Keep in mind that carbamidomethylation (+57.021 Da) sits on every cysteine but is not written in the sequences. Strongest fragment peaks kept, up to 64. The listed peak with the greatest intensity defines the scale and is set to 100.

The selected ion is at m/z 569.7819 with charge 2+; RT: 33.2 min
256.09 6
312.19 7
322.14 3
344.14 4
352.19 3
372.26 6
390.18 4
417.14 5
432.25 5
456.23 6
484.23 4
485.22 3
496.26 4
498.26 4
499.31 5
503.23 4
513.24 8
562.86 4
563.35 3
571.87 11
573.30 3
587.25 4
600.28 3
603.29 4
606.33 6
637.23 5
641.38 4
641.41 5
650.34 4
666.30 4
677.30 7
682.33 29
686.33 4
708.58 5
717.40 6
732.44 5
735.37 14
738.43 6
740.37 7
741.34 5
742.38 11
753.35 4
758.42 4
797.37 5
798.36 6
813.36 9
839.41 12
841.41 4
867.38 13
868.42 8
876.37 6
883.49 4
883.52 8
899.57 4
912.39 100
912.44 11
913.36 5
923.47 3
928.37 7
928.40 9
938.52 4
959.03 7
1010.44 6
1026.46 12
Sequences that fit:
#1 LLN[Deamidated]DWGYTR (prob. 99%)
Backbone bonds with an ion: 5 of 8; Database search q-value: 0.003; Protein match: Bacterioferritin (bfr, F8WJU0); Species: Brucella abortus; Order not shown by the fragments: G6-R9
Assignments:
mz,ion
496.26,y4
682.33,y5
797.37,y6
912.39,y7
513.24,y8++
390.18,y6-H2O++
322.14,internal GYT
344.14,internal LN[Deamidated]D
417.14,internal N[Deamidated]DW

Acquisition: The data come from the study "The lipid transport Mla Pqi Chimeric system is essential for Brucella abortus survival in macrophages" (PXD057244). The sample derives from Brucella abortus. Sample details: material: cell lysate; extract: Strep-tag affinity pull-down of MpcA (MagStrep XT beads). Protein cleavage by trypsin. Spectra were acquired on timsTOF Pro.